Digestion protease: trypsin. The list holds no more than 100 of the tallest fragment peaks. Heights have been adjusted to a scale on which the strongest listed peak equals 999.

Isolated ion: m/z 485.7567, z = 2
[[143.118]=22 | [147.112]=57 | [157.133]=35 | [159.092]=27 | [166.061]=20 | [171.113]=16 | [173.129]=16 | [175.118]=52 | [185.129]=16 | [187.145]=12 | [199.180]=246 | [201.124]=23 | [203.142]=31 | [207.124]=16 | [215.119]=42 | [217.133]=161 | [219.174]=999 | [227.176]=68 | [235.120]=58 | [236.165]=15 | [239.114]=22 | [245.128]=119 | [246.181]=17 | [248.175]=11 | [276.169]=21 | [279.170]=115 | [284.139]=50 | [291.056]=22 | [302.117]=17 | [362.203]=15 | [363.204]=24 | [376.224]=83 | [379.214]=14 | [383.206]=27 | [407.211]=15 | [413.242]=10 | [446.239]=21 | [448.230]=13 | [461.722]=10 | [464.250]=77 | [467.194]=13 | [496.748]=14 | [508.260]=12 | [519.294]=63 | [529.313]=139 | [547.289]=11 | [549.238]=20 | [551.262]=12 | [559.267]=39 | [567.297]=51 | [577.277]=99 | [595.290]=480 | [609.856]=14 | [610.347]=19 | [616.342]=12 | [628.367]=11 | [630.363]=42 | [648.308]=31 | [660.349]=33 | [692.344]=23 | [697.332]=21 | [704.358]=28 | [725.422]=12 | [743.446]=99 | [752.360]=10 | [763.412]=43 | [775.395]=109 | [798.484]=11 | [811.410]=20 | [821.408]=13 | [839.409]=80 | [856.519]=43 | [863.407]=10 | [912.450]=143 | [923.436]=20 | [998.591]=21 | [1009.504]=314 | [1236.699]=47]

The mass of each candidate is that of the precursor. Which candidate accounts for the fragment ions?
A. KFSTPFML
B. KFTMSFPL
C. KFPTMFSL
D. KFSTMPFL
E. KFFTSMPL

Option D. Matches (b and y ions) = 4 for A, 5 for B, 2 for C, 8 for D and 2 for E.

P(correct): 99%
Assigned peaks:
279.170	y2
376.224	y3
276.169	b2
363.204	b3
464.250	b4
595.290	b5
692.344	b6
839.409	b7
446.239	b4-H2O
577.277	b5-H2O
821.408	b7-H2O
248.175	a2
567.297	a5
811.410	a7
467.194	int(FSTM)